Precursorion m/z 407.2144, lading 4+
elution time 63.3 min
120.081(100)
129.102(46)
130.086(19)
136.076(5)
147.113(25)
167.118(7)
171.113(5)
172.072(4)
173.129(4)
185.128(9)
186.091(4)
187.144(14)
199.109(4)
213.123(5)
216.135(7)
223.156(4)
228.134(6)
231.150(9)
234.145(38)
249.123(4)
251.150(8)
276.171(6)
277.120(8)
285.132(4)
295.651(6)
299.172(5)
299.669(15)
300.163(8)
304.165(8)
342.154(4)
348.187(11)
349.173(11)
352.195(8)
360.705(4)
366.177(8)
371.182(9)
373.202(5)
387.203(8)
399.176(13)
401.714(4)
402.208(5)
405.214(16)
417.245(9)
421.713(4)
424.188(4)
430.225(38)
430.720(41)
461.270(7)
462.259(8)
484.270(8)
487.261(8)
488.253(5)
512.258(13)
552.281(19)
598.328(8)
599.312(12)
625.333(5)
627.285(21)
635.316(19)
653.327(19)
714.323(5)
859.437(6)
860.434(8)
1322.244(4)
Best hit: KFEFTIGGFHLN(deam)SK
Probability correct: 95%
Monoisotopic mass: 1624.8249 Da | Precursor error: +2.2 ppm | Bond coverage: 11 of 13 | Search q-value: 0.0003 | Protein match: DNA-binding response regulator, OmpR family, contains REC and winged-helix (WHTH) domain (SAMN05192540_3334, A0A1H4T1C9) | Residues: 134-147 | Measured neutral mass: 1624.828 Da | Residues whose order the peaks leave open: K1-F2, G8-F9
Matched peaks:
147.113,y1
234.145,y2
349.173,y3
462.259,y4
599.312,y5
300.163,y5^2+
402.208,y7^2+
860.434,y8
430.720,y8^2+
487.261,y9^2+
276.171,b2
405.214,b3
552.281,b4
653.327,b5
129.102,y1-18
130.086,y1-17
216.135,y2-18
421.713,y8-18^2+
387.203,b3-18
635.316,b5-18
625.333,a5
171.113,internal-IG
223.156,internal-HL-28
228.134,internal-IGG
249.123,internal-FT
251.150,internal-HL
277.120,internal-FE
342.154,internal-GFH
366.177,internal-HLN(deam)
399.176,internal-GGFH
424.188,internal-FEF
120.081,imm(F)

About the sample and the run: The biological source of the sample is Maribacter sp. MAR_2009_72. Experimental condition: strain: MAR_2009_72 (DSM 29384); material: cells; medium: HaHa_100V with 0.3 g/L casamino acids; treatment: galactose; dose: 2 g/L; time: harvest at OD600 0.25. The digestion used trypsin. Recorded with HCD fragmentation (instrument: Q Exactive HF).